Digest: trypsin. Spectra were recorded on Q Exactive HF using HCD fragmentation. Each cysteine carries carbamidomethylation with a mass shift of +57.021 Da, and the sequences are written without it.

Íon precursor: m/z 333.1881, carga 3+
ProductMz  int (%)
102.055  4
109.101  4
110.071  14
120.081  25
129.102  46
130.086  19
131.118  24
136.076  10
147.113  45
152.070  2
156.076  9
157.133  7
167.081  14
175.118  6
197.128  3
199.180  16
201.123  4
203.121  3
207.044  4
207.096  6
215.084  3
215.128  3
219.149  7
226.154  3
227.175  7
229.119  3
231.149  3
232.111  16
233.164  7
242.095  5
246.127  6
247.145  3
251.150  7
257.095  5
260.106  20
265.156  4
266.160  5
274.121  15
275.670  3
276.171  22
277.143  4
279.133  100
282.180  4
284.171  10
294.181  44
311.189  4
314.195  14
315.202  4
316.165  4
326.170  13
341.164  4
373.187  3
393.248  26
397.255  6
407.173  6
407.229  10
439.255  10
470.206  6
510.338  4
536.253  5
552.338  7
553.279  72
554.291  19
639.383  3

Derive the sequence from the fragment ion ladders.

With a charge of 3+, the precursor at m/z 333.1881 amounts to 996.542 Da as a neutral molecule.

y series, C-terminal residue first, counted from water plus a proton (19.018):
y1 147.113: +128.095 = K
y2 284.171: +137.058 = H
y3 397.255: +113.084 = L/I
y4 510.338: +113.083 = L/I
y5 639.383: +129.045 = E
Remaining mass between the last y ion and MH+: 358.17 = a gap (residues unknown)

So far the sequence reads (358.17 Da)ELLHK, with masses in place of the unread parts. L is written for L/I.

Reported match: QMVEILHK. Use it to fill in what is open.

358.17: QMV, 358.167 by calculation
Peptide mass: 996.543 Da (calculated).

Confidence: 99%
Assigned peaks:
- y1, 147.113
- y2, 284.171
- y3, 397.255
- y4, 510.338
- y5, 639.383
- b2, 260.106
- y1-H2O, 129.102
- y1-NH3, 130.086
- y2-H2O, 266.160
- y5-H2O++, 311.189
- b2-H2O, 242.095
- b3-H2O, 341.164
- b4-H2O, 470.206
- a2, 232.111
- imm(E), 102.055
- imm(H), 110.071